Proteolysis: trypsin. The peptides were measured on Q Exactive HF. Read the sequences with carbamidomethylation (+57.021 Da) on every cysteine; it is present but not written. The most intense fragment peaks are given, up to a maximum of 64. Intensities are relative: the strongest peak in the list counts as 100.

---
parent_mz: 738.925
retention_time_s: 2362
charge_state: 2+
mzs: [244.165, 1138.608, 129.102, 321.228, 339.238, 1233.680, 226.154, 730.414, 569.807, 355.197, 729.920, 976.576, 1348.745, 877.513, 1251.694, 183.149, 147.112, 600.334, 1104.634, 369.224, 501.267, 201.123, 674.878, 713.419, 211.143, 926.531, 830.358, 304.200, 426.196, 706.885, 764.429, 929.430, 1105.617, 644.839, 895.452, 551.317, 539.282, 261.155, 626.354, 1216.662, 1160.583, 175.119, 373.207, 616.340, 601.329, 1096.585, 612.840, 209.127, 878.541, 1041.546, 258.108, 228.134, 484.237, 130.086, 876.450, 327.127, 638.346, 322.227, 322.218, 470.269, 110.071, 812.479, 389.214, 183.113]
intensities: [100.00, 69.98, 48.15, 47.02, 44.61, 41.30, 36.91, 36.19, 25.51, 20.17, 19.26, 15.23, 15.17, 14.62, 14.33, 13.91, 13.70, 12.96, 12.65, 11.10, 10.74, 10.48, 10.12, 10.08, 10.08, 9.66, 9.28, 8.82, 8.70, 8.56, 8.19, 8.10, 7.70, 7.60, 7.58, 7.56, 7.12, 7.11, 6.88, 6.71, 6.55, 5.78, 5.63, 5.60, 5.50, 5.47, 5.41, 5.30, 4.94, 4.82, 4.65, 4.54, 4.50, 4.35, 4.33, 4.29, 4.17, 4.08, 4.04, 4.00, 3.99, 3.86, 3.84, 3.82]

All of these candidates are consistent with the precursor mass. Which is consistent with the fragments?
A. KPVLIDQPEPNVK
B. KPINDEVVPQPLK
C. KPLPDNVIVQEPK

Best fit: C
b and y ions matched to peaks: 7 for A, 9 for B and 23 for C.

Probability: 99%
Peak annotations: [(129.102, "y1-H2O"), (130.086, "y1-NH3"), (147.112, "y1"), (183.149, "int(PL-CO)"), (209.127, "b2-NH3"), (211.143, "int(PL)"), (226.154, "b2"), (228.134, "int(VQ)"), (244.165, "y2"), (258.108, "int(QE)"), (321.228, "b3-H2O"), (327.127, "int(PDN)"), (339.238, "b3"), (355.197, "y3-H2O"), (373.207, "y3"), (426.196, "int(PDNV)"), (484.237, "y4-NH3"), (501.267, "y4"), (539.282, "int(PDNVI)"), (551.317, "b5"), (569.807, "y10++"), (600.334, "y5"), (626.354, "y11++"), (638.346, "int(PDNVIV)"), (674.878, "y12++"), (713.419, "y6"), (729.920, "precursor-H2O++"), (730.414, "precursor-NH3++"), (764.429, "b7"), (812.479, "y7"), (877.513, "b8"), (926.531, "y8"), (976.576, "b9"), (1041.546, "y9"), (1104.634, "b10"), (1138.608, "y10"), (1216.662, "b11-NH3"), (1233.680, "b11"), (1251.694, "y11"), (1348.745, "y12")]